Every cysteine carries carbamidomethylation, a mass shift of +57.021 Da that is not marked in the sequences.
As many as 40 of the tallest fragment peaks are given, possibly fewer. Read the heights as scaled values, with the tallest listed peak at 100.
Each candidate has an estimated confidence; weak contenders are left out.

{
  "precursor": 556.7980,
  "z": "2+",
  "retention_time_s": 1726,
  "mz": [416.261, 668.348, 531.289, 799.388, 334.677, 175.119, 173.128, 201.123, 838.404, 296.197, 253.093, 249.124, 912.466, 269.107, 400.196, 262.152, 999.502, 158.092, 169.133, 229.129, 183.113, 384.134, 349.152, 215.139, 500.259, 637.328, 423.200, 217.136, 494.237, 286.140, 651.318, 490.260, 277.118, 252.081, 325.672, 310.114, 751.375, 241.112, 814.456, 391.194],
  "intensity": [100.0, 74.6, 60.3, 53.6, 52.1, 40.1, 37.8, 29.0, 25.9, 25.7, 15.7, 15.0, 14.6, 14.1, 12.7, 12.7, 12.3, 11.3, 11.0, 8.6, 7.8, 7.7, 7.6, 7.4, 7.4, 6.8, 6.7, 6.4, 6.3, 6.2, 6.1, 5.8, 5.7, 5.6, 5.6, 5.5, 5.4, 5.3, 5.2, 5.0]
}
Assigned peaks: [(175.119, "y1 +R"), (416.261, "y4 +GLA"), (531.289, "y5 +D"), (668.348, "y6 +H"), (334.677, "y6 2+"), (799.388, "y7 +M"), (400.196, "y7 2+"), (912.466, "y8 +L"), (999.502, "y9 +S"), (500.259, "y9 2+"), (201.123, "b2 +LS"), (158.092, "y1-NH3"), (229.129, "y2-NH3"), (651.318, "y6-NH3"), (325.672, "y6-H2O 2+"), (391.194, "y7-H2O 2+"), (183.113, "b2-H2O"), (296.197, "b3-H2O"), (173.128, "a2"), (241.112, "int(MH-CO)"), (253.093, "int(HD)"), (269.107, "int(MH)"), (286.140, "int(DGL)"), (310.114, "int(HDG)"), (384.134, "int(MHD)"), (423.200, "int(HDGL)")]
Peptide: LSLMHDGLAR (almost certain, 99%)
Mods: none | Elemental formula: C47H81N15O14S | Calculated mass: 1111.5808 Da | Precursor error: +0.6 ppm | Matched intensity: 83% | Bond coverage: 7 of 9 | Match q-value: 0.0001 | Protein: 40S ribosomal protein S12 (MMYC01_208485, A0A175VQW5) | Organism: Madurella mycetomatis | Precursor neutral mass: 1111.581 Da | Residues whose order the peaks leave open: G7-A9

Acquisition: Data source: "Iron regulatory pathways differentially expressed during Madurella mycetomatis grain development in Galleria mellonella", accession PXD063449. The biological source of the sample is Madurella mycetomatis. Sample details: strain: MM55; material: mycelia; treatment: iron limitation; time: 7 days; medium: iron-deplete yeast nitrogen base with glucose and glutamine, pH 6.5; extract: SDS lysate, FASP tryptic digest. Proteins were cut into peptides with trypsin. Spectra from Q Exactive, fragmentation method HCD.